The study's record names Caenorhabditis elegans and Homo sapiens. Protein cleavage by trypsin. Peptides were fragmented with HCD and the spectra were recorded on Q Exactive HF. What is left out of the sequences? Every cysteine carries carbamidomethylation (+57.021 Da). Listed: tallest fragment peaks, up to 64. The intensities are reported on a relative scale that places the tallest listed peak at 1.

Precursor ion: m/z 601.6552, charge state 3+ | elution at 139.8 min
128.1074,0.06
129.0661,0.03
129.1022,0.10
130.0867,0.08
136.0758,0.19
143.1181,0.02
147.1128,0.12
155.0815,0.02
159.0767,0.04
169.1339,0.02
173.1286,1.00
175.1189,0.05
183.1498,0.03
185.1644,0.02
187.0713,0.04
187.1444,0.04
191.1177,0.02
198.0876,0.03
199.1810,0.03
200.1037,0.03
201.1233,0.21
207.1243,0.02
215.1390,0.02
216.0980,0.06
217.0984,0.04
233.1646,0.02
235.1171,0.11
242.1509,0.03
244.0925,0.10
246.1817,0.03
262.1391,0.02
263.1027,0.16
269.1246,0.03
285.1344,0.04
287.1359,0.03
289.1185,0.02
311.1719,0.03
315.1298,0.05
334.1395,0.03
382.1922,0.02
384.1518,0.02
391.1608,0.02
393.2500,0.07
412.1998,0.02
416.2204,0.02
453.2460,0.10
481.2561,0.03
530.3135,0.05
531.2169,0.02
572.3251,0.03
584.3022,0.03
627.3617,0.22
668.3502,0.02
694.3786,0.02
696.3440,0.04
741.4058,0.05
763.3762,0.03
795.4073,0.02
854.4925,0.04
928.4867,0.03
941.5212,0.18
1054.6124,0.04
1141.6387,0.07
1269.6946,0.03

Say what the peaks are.
129.07 -> AG internal | 129.10 -> y1-H2O | 130.09 -> y1-NH3 | 147.11 -> y1 | 159.08 -> AS internal | 173.13 -> a2 | 187.07 -> DA internal | 198.09 -> GAS-H2O internal | 200.10 -> AGA internal | 201.12 -> b2 | 207.12 -> PH-CO internal | 216.10 -> GAS internal | 235.12 -> PH internal | 244.09 -> DAG internal | 246.18 -> y2 | 263.10 -> FD internal | 285.13 -> HF internal | 287.14 -> AGAS internal | 315.13 -> DAGA internal | 334.14 -> FDA internal | 391.16 -> FDAG internal | 393.25 -> y3 | 481.26 -> PHFV internal | 530.31 -> y4 | 627.36 -> y5 | 741.41 -> y6 | 854.49 -> y7 | 941.52 -> y8 | 1054.61 -> y9 | 1141.64 -> y10 | 1269.69 -> y12

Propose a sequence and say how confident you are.
SIFDAGASISLNPHFVK 0.99